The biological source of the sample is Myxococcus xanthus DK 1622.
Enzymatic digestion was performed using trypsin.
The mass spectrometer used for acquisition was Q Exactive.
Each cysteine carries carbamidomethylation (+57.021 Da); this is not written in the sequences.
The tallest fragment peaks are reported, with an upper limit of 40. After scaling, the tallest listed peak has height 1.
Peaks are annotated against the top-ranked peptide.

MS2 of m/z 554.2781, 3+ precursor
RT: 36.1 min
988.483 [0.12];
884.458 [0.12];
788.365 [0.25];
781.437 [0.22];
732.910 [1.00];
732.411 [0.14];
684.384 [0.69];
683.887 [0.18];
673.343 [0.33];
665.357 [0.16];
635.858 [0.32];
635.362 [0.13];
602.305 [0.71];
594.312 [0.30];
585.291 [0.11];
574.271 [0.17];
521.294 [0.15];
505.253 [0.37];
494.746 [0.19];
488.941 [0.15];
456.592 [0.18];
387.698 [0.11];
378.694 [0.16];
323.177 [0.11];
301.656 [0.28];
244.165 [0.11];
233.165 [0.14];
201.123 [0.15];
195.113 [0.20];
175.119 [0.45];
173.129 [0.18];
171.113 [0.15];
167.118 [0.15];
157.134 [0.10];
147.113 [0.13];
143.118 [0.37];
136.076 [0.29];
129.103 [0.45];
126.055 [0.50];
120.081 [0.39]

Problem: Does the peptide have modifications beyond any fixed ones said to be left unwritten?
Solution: No reportable modification.

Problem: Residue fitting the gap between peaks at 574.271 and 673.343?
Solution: That is a gap of 99.072, so it matches valine (V) (residue mass 99.068).

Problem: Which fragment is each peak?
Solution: 175.119 (y_1); 505.253 (y_4); 602.305 (y_5); 301.656 (y_5++); 788.365 (y_7); 171.113 (b_2); 574.271 (b_5); 673.343 (b_6); 387.698 (b_7++); 988.483 (b_9); 494.746 (b_9++); 378.694 (b_7-H2O++); 143.118 (a_2)

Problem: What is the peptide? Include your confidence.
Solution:
1) GLEHHVTVDAPSGWR (0.99)